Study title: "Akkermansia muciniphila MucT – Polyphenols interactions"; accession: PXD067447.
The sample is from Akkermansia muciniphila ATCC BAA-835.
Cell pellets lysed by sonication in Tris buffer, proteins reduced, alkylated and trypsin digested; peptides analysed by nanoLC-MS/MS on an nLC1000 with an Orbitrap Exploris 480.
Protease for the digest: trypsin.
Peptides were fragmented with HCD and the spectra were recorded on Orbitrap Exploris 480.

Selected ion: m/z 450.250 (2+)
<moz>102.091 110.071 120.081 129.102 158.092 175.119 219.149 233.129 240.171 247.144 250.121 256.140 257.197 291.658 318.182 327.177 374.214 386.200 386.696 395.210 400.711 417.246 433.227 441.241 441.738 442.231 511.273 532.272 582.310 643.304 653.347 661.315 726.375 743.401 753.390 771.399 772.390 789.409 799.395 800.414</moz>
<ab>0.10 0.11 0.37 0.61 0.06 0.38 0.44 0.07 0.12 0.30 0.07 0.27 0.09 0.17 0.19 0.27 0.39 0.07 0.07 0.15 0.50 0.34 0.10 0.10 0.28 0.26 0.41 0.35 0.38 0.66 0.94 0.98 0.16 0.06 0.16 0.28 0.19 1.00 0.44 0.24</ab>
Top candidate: VFAAHGAAR, 90%
Modified residues: none; Molecular formula: C40H62N14O10; Matched intensity: 46%; Backbone bonds with an ion: 6 of 8; Taxon: Akkermansia muciniphila; Observed mass: 898.485 Da
Interpreted peaks:
  110.071 immonium H
  120.081 immonium F
  158.092 y1-NH3
  175.119 y1
  219.149 a2
  247.144 b2
  256.140 y5^2+
  291.658 y6^2+
  318.182 b3
  327.177 y7^2+
  374.214 y4
  400.711 y8^2+
  441.241 precursor-H2O^2+
  511.273 y5
  582.310 y6
  653.347 y7
  800.414 y8